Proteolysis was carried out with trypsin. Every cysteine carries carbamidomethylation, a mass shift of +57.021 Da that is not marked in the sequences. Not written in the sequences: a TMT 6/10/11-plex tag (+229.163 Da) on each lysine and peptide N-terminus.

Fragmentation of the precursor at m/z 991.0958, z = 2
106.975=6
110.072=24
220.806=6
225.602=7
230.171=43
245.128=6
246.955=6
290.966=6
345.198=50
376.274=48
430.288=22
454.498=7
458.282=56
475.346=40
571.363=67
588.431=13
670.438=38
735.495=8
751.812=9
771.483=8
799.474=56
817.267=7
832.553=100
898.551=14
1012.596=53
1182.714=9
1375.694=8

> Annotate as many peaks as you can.
y1 at 376.274; y2 at 475.346; y3 at 588.431; y4 at 735.495; y5 at 832.553; y8 at 1182.714; b1 at 345.198; b2 at 458.282; b3 at 571.363; b4 at 670.438; b5 at 799.474; b6 at 898.551; b7 at 1012.596; a2 at 430.288; a5 at 771.483; internal-PF at 245.128; H immonium at 110.072; whole tag at 230.171

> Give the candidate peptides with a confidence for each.
DILVEVNHPFIVK (confidence 0.99)

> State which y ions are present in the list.
y1, y2, y3, y4, y5 and y8.